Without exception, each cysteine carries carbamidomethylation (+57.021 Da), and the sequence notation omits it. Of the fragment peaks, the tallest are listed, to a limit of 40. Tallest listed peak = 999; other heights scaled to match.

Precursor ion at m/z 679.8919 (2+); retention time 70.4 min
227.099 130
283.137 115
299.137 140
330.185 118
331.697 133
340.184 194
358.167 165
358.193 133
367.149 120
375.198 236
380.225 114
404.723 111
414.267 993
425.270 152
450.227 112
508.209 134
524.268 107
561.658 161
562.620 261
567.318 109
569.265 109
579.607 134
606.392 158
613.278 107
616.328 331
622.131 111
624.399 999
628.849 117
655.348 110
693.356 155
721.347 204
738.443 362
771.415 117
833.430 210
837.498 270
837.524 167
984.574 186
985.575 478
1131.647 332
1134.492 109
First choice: NLFFVNPIPLGK (confidence 0.99)
Modified residues: none; Theoretical neutral mass: 1357.7758 Da; Share of listed intensity explained: 40%; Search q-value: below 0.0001
Ions assigned:
| m/z | ion |
|---|---|
| 358.167 | b3-NH3 |
| 375.198 | b3 |
| 414.267 | y4 |
| 624.399 | y6 |
| 738.443 | y7 |
| 837.524 | y8 |
| 984.574 | y9 |
| 1131.647 | y10 |

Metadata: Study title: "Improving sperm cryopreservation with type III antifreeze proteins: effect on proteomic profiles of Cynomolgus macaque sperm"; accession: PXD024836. Experimental condition: organism: Macaca fascicularis; material: sperm. enzyme=trypsin. Mass spectrometer used: timsTOF Pro.